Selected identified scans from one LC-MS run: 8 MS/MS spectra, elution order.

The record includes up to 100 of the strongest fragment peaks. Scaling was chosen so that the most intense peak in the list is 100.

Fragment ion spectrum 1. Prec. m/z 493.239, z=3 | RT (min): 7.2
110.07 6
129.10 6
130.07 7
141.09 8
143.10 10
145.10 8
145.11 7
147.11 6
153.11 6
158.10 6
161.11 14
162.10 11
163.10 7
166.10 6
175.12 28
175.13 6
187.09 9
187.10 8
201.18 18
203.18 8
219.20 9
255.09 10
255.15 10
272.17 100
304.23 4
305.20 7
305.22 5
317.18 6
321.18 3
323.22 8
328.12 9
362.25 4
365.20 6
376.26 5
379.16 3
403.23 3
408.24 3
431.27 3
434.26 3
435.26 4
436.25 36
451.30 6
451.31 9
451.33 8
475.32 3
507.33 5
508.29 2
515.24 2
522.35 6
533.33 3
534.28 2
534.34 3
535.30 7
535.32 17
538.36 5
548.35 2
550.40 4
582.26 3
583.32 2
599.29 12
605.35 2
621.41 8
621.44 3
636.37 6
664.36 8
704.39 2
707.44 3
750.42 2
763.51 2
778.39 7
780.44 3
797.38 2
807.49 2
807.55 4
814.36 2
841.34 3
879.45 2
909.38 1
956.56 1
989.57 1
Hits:
  [iTRAQ8plex]-MVENTPDDPR (confident)
Modified residues: an iTRAQ 8-plex tag on the N-terminus; Molecular formula: C54[13C]7H100N17[15N]O22S; Calculated mass: 1476.7185 Da; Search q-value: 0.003
Peak labels: {"175.12": "y(1)", "272.17": "y(2)", "599.29": "y(5)", "814.36": "y(7)", "436.25": "b(1)", "535.32": "b(2)", "664.36": "b(3)", "879.45": "b(5)", "255.15": "y(2)-NH3", "507.33": "a(2)", "636.37": "a(3)"}

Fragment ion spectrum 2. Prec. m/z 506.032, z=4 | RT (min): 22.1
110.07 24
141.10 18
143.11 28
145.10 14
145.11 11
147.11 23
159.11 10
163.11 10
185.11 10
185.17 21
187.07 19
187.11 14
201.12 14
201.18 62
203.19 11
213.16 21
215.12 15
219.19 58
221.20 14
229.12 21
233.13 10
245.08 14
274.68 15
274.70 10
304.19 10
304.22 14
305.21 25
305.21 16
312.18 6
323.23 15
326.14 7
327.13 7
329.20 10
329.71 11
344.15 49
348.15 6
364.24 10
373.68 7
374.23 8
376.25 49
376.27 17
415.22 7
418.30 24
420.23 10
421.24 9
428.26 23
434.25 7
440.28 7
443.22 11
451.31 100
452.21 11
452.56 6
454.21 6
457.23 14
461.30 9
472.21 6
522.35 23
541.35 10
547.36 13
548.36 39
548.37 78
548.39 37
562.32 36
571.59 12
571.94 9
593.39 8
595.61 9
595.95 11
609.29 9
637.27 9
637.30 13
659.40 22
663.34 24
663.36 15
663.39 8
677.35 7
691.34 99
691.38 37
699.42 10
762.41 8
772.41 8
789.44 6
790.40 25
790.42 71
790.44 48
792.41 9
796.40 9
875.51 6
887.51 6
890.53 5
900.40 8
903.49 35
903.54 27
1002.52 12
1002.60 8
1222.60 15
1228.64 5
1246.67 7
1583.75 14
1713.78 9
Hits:
  [iTRAQ8plex]-AEGEVIVEDVQPK[iTRAQ8plex] (confident)
Modified residues: an iTRAQ 8-plex tag on the N-terminus and an iTRAQ 8-plex tag on K13; Molecular formula: C75[13C]14H149N21[15N]2O29; Calculated mass: 2020.1302 Da; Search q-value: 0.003
Peak labels: {"451.31": "y(1)", "548.37": "y(2)", "274.68": "y(2)++", "890.53": "y(5)", "376.25": "b(1)", "562.32": "b(3)", "691.34": "b(4)", "790.42": "b(5)", "1246.67": "b(9)", "659.40": "y(3)-NH3", "1002.52": "y(6)-NH3", "772.41": "b(5)-H2O", "1228.64": "b(9)-H2O", "663.36": "a(4)", "344.15": "VED internal", "457.23": "IVED internal", "305.21": "tag ion"}

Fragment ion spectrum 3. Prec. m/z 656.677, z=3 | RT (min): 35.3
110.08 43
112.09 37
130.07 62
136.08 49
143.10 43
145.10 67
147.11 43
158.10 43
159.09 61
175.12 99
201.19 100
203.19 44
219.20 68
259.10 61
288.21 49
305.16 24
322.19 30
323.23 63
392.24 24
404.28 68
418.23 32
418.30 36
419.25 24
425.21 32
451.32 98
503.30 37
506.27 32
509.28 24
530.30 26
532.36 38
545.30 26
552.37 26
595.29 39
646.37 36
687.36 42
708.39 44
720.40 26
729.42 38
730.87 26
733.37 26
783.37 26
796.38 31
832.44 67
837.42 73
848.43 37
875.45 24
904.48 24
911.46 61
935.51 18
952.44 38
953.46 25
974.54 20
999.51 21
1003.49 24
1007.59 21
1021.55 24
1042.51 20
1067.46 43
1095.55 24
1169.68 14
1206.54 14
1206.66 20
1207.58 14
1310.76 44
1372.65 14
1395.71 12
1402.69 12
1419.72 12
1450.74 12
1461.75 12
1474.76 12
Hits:
  [iTRAQ8plex]-VQNVRDDELSWFR (confident)
Modified residues: an iTRAQ 8-plex tag on the N-terminus; Molecular formula: C80[13C]7H134N25[15N]O26; Calculated mass: 1967.0168 Da; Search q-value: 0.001
Peak labels: {"175.12": "y(1)", "322.19": "y(2)", "595.29": "y(4)", "708.39": "y(5)", "837.42": "y(6)", "952.44": "y(7)", "1067.46": "y(8)", "404.28": "b(1)", "646.37": "b(3)", "687.36": "b(9)++", "730.87": "b(10)++", "158.10": "y(1)-NH3", "305.16": "y(2)-NH3", "1206.54": "y(9)-NH3", "112.09": "imm. R-NH3", "159.09": "imm. W"}

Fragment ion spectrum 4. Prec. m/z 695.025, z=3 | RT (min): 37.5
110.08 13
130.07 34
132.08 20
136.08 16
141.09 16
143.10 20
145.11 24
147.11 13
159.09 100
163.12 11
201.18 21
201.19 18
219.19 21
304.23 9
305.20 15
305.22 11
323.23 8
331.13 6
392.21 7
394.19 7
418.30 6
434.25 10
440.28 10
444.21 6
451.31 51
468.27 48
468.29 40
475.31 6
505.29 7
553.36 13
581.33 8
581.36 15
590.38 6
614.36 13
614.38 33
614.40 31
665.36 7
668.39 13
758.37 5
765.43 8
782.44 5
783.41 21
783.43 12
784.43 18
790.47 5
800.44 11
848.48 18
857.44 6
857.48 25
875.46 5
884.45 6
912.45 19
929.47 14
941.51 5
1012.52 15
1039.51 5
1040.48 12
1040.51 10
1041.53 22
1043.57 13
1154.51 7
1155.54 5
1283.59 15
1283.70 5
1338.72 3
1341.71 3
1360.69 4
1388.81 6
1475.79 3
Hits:
  [iTRAQ8plex]-YISDEQWGWYK[iTRAQ8plex] (confident)
Modified residues: an iTRAQ 8-plex tag on the N-terminus and an iTRAQ 8-plex tag on K11; Molecular formula: C85[13C]14H139N21[15N]2O26; Calculated mass: 2082.0672 Da; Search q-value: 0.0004
Peak labels: {"451.31": "y(1)", "614.38": "y(2)", "800.44": "y(3)", "857.48": "y(4)", "1043.57": "y(5)", "468.27": "b(1)", "581.36": "b(2)", "668.39": "b(3)", "783.41": "b(4)", "912.45": "b(5)", "1040.51": "b(6)", "1283.59": "b(8)", "782.44": "y(3)-H2O", "783.43": "y(3)-NH3", "392.21": "y(3)-NH3++", "440.28": "a(1)", "553.36": "a(2)", "1012.52": "a(6)", "136.08": "imm. Y", "159.09": "imm. W"}

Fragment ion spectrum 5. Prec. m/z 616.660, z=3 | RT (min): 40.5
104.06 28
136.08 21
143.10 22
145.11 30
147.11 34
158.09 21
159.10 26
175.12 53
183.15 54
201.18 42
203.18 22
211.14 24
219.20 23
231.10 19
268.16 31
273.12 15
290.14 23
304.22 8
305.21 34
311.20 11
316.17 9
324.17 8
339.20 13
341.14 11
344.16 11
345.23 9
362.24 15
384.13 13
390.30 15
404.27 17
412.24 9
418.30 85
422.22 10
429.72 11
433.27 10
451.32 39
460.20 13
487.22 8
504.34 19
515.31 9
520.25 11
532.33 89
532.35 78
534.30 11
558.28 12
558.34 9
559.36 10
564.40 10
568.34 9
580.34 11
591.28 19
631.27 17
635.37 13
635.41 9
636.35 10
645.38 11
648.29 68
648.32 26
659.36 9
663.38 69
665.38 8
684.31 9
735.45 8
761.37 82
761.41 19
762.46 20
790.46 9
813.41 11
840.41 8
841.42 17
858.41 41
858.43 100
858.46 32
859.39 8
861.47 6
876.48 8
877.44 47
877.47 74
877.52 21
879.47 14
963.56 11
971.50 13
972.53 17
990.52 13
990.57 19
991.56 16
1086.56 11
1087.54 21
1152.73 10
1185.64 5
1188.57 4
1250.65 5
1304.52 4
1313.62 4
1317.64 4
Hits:
  [iTRAQ8plex]-INMVDLPLGATEDR (confident)
Modified residues: an iTRAQ 8-plex tag on the N-terminus; Molecular formula: C72[13C]7H134N21[15N]O26S; Calculated mass: 1846.9766 Da; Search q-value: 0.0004
Peak labels: {"175.12": "y(1)", "290.14": "y(2)", "591.28": "y(5)", "648.29": "y(6)", "761.37": "y(7)", "858.43": "y(8)", "429.72": "y(8)++", "971.50": "y(9)", "1086.56": "y(10)", "418.30": "b(1)", "532.35": "b(2)", "663.38": "b(3)", "762.46": "b(4)", "877.47": "b(5)", "990.57": "b(6)", "158.09": "y(1)-NH3", "273.12": "y(2)-NH3", "631.27": "y(6)-NH3", "840.41": "y(8)-H2O", "515.31": "b(2)-NH3", "645.38": "b(3)-H2O", "972.53": "b(6)-H2O", "390.30": "a(1)", "504.34": "a(2)", "635.37": "a(3)", "211.14": "LP internal", "339.20": "PLGA internal", "305.21": "tag ion"}

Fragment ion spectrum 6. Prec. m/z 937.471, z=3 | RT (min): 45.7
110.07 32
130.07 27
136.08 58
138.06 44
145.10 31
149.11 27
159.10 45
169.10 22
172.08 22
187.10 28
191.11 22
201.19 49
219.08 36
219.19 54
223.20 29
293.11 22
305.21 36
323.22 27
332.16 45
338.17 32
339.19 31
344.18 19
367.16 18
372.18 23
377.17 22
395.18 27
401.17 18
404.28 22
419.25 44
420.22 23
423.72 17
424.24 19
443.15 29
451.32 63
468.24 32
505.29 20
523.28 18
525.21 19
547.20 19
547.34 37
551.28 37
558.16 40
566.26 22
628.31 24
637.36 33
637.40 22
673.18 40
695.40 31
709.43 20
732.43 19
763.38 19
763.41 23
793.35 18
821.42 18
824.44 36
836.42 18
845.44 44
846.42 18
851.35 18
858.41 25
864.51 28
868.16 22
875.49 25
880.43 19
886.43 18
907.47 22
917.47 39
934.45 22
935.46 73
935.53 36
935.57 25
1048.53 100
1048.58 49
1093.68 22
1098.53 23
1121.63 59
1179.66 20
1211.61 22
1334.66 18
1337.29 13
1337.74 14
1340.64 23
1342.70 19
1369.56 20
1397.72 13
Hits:
  [iTRAQ8plex]-DQTNTAIYEYSVWANLGEK[iTRAQ8plex] (fairly confident)
Modified residues: an iTRAQ 8-plex tag on the N-terminus and an iTRAQ 8-plex tag on K19; Molecular formula: C112[13C]14H192N30[15N]2O40; Calculated mass: 2809.4384 Da; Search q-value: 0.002; Protein: Carbohydrate-binding-like fold protein (Ahy_B06g080698, A0A444YIW5); Residues: 707-725; Protein's organism: Arachis hypogaea
Peak labels: {"451.32": "y(1)", "864.51": "y(5)", "935.53": "y(6)", "1121.63": "y(7)", "763.38": "b(4)", "935.46": "b(6)", "1048.53": "b(7)", "1211.61": "b(8)", "1340.64": "b(9)", "732.43": "y(4)-H2O", "424.24": "y(5)-NH3++", "846.42": "b(5)-H2O", "917.47": "b(6)-H2O", "907.47": "a(6)", "136.08": "imm. Y", "305.21": "tag ion"}

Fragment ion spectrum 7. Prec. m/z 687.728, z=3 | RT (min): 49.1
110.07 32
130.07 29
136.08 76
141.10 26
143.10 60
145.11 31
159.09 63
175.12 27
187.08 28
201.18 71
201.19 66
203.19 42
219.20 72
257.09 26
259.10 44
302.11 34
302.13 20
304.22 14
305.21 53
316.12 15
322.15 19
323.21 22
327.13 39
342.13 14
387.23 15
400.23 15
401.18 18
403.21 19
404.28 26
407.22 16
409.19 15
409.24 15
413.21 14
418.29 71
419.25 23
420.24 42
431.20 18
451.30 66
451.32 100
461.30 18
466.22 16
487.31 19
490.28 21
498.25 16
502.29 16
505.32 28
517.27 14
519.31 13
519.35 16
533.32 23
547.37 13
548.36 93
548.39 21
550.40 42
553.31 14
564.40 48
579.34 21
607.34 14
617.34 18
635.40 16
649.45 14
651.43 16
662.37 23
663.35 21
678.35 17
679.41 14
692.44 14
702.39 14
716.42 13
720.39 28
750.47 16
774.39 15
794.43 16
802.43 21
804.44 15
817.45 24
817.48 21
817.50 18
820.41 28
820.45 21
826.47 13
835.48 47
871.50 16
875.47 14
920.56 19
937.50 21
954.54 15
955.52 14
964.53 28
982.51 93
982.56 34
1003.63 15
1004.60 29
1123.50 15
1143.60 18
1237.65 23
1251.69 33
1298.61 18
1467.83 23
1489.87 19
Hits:
  [iTRAQ8plex]-LTQSTFLSSLMPK[iTRAQ8plex] (confident)
Modified residues: an iTRAQ 8-plex tag on the N-terminus and an iTRAQ 8-plex tag on K13; Molecular formula: C79[13C]14H157N21[15N]2O26S; Calculated mass: 2060.1801 Da; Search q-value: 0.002
Peak labels: {"451.32": "y(1)", "548.36": "y(2)", "679.41": "y(3)", "418.29": "b(1)", "519.35": "b(2)", "835.48": "b(5)", "982.56": "b(6)", "716.42": "b(4)-H2O", "817.48": "b(5)-H2O", "964.53": "b(6)-H2O", "1251.69": "b(9)-H2O"}

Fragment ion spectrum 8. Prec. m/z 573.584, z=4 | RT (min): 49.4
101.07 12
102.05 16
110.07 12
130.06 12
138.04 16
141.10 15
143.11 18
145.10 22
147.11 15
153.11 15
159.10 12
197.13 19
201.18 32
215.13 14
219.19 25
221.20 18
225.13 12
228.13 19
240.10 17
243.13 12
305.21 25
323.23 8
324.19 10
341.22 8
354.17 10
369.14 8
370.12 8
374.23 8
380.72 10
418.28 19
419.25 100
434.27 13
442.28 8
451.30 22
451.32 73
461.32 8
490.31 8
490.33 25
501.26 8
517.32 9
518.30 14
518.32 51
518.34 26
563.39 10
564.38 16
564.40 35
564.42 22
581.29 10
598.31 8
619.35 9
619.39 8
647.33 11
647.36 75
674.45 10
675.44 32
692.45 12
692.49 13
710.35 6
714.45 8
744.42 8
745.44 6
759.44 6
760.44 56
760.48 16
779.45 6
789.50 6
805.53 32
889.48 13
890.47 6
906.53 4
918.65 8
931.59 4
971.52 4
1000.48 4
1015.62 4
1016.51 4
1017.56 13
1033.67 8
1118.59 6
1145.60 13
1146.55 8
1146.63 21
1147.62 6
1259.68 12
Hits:
  [iTRAQ8plex]-NVELEQELNLLQLK[iTRAQ8plex] (confident)
Modified residues: an iTRAQ 8-plex tag on the N-terminus and an iTRAQ 8-plex tag on K14; Molecular formula: C88[13C]14H175N25[15N]2O31; Calculated mass: 2290.3358 Da; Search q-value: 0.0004
Peak labels: {"451.32": "y(1)", "564.40": "y(2)", "692.45": "y(3)", "805.53": "y(4)", "419.25": "b(1)", "518.32": "b(2)", "647.36": "b(3)", "760.44": "b(4)", "889.48": "b(5)", "1017.56": "b(6)", "1259.68": "b(8)", "674.45": "y(3)-H2O", "675.44": "y(3)-NH3", "451.30": "y(5)-NH3++", "1015.62": "y(6)-NH3", "490.33": "a(2)", "341.22": "LNL internal", "102.05": "imm. E", "305.21": "tag ion"}

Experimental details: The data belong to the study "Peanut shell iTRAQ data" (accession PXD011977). The sample originates from Arachis hypogaea. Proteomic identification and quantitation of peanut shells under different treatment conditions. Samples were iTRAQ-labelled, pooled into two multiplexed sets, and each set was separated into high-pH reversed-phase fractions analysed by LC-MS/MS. Conditions of this sample: run type: fraction series; material: shell; extract: high-pH reversed-phase peptide fraction; itraq channels: mixed treatment conditions. Protease: trypsin. What were the spectra measured on? TripleTOF 5600.